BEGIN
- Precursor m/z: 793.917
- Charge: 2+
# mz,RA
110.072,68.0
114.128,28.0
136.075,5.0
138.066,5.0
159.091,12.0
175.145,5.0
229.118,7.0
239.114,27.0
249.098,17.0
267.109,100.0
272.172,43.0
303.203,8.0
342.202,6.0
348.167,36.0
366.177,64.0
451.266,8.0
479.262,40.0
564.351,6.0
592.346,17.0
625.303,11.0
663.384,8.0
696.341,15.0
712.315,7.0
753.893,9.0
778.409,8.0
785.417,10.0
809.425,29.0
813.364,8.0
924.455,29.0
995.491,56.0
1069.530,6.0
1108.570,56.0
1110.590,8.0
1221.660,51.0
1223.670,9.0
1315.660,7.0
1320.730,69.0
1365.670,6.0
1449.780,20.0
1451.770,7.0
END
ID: HEVILADIASHEPR (confidence 99%)
Modifications: none | Molecular formula: C69H111N21O22 | Explained intensity: 86% | Bond coverage: 10 of 13 | Residues the ladder does not order: S10-E12, P13-R14
Fragment ions: 272.17: y2 | 625.30: y5 | 696.34: y6 | 809.43: y7 | 924.46: y8 | 995.49: y9 | 1108.57: y10 | 1221.66: y11 | 1320.73: y12 | 1449.78: y13 | 267.11: b2 | 366.18: b3 | 479.26: b4 | 592.35: b5 | 663.38: b6 | 778.41: b7 | 1315.66: b12 | 249.10: b2-H2O | 348.17: b3-H2O | 239.11: a2 | 451.27: a4 | 564.35: a5 | 229.12: int. EV | 342.20: int. EVI | 110.07: imm(H)

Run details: Biological source: Mus musculus. The sample: material: brain. The peptides result from digestion with trypsin. MS used: Q Exactive.